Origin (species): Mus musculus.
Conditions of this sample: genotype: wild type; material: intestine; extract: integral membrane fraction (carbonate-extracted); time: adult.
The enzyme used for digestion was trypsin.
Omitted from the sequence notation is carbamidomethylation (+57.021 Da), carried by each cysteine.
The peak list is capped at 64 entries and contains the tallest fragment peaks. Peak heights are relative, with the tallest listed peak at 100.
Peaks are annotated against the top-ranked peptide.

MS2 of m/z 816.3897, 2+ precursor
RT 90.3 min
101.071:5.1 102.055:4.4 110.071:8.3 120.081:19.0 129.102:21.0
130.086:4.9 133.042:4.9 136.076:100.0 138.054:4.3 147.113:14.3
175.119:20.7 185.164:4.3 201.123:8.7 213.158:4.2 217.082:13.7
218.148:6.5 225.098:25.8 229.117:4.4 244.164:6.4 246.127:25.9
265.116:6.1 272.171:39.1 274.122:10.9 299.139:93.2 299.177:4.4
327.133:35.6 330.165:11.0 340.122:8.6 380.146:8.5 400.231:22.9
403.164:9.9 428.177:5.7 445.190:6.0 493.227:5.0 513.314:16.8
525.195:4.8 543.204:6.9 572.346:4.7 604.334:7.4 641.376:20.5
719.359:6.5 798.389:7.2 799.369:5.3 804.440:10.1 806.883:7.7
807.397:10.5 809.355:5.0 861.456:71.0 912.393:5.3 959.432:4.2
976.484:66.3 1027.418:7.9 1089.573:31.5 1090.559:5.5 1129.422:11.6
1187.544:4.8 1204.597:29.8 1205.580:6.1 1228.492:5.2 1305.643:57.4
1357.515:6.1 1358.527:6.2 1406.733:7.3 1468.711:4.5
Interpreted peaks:
175.12 y1
272.17 y2
400.23 y3
513.31 y4
641.38 y5
804.44 y6
861.46 y7
976.48 y8
1089.57 y9
1204.60 y10
1305.64 y11
1468.71 y12
327.13 b2
428.18 b3
543.20 b4
525.20 b4-H2O
299.14 a2
201.12 DL-CO internal
217.08 TD internal
229.12 DL internal
265.12 YT internal
330.17 TDL internal
380.15 YTD internal
445.19 TDLN[+0.9840] internal
493.23 YTDL internal
101.07 immonium Q
136.08 immonium Y
First choice: YYTDLN[+0.9840]GYQIQPR (confidence 99%)
Molecular formula: C74H106N18O24; Calculated mass: 1630.7627 Da; Mass error: +1.3 ppm; Intensity explained: 69%; Bond coverage: 12 of 12; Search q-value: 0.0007; Source protein: Alpha-mannosidase 2 (Man2a1, P27046); Position in protein: 893-905; Taxon: Mus musculus; Neutral mass: 1630.765 Da